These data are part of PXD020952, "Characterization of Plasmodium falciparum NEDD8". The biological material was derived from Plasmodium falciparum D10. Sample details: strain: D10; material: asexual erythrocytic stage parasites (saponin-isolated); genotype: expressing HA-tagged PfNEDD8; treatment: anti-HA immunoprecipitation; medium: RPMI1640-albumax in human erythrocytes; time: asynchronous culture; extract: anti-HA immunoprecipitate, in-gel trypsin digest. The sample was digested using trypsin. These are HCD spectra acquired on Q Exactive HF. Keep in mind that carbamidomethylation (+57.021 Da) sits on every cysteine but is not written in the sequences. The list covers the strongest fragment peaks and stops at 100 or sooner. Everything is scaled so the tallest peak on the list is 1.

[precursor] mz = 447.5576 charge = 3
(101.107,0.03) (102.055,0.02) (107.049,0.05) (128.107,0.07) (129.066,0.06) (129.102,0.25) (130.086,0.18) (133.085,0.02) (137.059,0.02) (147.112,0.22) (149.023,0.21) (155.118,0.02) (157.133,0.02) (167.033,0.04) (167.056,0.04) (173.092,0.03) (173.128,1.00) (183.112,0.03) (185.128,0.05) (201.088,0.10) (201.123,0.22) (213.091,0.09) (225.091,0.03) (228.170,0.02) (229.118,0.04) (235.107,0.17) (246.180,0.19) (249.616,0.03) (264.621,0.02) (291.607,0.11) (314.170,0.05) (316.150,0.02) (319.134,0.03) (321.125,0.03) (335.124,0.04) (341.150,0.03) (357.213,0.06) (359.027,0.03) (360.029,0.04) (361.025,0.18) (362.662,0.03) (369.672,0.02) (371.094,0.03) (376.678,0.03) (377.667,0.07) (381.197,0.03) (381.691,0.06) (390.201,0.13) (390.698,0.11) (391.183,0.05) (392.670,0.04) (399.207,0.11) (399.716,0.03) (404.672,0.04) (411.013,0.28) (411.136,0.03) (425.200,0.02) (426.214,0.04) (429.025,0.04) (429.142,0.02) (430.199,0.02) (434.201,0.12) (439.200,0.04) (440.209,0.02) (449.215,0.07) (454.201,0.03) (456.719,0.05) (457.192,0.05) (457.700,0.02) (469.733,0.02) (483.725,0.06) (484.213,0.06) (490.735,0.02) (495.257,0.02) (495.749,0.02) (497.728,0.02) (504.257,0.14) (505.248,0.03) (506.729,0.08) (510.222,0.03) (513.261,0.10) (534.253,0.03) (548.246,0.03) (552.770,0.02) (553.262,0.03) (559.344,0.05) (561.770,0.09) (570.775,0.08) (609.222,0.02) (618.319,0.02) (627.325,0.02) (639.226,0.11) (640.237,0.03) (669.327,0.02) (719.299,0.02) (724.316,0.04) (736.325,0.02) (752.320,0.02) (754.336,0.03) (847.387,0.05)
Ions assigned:
* 101.107 = immonium K
* 102.055 = immonium E
* 129.102 = y1-H2O
* 130.086 = y1-NH3
* 147.112 = y1
* 173.128 = a2
* 183.112 = b2-H2O
* 201.123 = b2
* 228.170 = y2-H2O
* 246.180 = y2
* 314.170 = int(IAE)
* 316.150 = b3
* 357.213 = y3-H2O
* 456.719 = y8++
* 504.257 = y9-H2O++
* 513.261 = y9++
* 559.344 = y5
* 561.770 = y10-H2O++
* 570.775 = y10++
Best hit: SLDLDSIIAEVK plus a calcium ion in place of two protons (+37.947 Da), site not determined (0.90)
Taxon: Homo sapiens | Neutral mass: 1339.651 Da